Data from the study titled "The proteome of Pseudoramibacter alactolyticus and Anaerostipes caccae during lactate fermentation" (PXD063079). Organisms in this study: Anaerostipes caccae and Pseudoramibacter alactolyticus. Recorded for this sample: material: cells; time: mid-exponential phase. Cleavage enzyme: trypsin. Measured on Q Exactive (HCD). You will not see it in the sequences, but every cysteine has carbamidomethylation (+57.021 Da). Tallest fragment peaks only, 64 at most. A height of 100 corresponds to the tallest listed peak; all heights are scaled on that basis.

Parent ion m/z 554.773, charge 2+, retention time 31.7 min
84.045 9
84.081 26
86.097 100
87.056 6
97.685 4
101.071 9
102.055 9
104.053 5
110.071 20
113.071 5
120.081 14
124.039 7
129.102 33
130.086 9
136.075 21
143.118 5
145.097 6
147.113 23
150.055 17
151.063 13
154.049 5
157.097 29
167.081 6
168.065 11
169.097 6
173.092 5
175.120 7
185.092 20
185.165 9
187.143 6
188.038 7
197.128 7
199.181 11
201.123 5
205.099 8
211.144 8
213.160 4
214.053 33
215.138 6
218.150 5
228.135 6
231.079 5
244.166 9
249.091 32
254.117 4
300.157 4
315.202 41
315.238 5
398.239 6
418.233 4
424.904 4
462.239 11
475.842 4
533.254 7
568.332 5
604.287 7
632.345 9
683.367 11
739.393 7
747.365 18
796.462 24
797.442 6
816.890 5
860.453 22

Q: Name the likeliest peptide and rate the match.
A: TM(ox)LDAVM(ox)PAK
Confidence: very high

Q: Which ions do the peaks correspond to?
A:
84.08: Imm-K-17
86.10: Imm-L/I
104.05: Imm-M
129.10: y1-18
130.09: y1-17
147.11: y1
185.09: b2-64
201.12: y2-17
218.15: y2
231.08: b2-18
249.09: b2
300.16: LDA internal
315.20: y3
398.24: y4-64
462.24: y4
632.35: y6
683.37: y7-64
747.37: y7
860.45: y8

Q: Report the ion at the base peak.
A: Ion: Imm-L/I. m/z: 86.097. Corresponds to the immonium ion of leucine or isoleucine.

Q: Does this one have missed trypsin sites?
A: Zero.